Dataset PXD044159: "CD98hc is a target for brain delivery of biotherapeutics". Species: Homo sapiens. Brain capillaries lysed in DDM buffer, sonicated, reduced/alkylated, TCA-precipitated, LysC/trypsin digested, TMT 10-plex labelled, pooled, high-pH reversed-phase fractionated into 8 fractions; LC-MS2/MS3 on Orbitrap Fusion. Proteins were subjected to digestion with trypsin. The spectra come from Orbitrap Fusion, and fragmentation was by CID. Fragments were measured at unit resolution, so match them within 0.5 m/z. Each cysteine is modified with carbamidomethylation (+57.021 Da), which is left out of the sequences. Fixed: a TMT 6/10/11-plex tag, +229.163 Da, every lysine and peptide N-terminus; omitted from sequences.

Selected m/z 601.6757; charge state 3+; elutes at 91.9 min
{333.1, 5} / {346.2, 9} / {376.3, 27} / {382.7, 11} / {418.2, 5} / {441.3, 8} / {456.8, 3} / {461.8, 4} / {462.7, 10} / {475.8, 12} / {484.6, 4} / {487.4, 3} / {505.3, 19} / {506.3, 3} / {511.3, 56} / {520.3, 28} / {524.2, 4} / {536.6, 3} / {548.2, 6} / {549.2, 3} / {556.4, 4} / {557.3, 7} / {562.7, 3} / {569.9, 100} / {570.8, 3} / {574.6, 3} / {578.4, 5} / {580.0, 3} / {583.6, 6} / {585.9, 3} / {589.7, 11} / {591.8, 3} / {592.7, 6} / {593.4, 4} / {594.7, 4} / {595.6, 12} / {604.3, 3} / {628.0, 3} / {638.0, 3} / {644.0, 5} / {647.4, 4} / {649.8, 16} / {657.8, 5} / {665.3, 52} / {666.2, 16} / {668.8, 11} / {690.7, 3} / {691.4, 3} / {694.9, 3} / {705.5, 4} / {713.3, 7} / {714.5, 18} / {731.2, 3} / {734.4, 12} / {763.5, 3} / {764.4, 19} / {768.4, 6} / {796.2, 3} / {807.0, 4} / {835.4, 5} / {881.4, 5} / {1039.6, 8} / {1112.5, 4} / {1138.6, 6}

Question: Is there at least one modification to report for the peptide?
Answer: Nope.

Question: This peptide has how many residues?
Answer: It has 13 residues.

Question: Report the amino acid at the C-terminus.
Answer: Lysine (K).

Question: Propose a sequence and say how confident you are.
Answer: GLAPAEISAVCEK [0.99]

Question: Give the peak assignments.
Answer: 376.3 y1 | 505.3 y2 | 665.3 y3 | 764.4 y4 | 382.7 y4^2 | 835.4 y5 | 461.8 y6^2 | 768.4 b6 | 881.4 b7 | 441.3 b7^2 | 1039.6 b9 | 520.3 b9^2 | 1138.6 b10 | 569.9 b10^2 | 649.8 b11^2 | 714.5 b12^2 | 487.4 y2-H2O | 647.4 y3-H2O | 475.8 b8-H2O^2 | 511.3 b9-H2O^2 | 595.6 p-H2O^3 | 506.3 y2+i | 666.2 y3+i

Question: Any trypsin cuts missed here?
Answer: No missed cleavages.

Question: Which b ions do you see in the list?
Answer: b6, b7, b9, b10, b11 and b12.

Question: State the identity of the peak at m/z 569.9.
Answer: For m/z 569.9, the assignment is b10^2: the first 10 residues (GLAPAEISAV), charge 2+.